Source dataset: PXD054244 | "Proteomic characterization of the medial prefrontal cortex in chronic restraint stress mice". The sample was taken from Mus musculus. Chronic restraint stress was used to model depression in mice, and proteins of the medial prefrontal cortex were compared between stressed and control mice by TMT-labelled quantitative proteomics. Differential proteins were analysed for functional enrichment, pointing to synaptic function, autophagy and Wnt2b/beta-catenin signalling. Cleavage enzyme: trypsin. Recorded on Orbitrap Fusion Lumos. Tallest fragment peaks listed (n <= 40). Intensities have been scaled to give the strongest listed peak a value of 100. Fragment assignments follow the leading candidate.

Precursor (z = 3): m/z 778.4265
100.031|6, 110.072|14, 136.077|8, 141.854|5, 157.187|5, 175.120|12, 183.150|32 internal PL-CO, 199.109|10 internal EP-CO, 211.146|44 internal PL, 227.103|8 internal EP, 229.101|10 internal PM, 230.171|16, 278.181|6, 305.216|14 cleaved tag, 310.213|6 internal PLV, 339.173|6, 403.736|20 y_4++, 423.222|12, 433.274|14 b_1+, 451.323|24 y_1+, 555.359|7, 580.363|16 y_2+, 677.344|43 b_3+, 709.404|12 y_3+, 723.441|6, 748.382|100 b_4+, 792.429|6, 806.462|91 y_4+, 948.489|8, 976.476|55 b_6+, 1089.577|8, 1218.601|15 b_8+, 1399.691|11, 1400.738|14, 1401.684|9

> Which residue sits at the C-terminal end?
Lysine [K].

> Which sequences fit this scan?
[TMTpro]-QEDAPMIEPLVPEEK[TMTpro]
Estimated probability: 99%

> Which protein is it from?
Isoform 7 of Band 4.1-like protein 3 (Epb41l3, Q9WV92-7), residues 579 to 593.

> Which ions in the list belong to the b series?
b1, b3, b4, b6 and b8.

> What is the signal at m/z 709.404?
m/z 709.404 is identified as y_3+, representing the last 3 residues (EEK), charge 1+.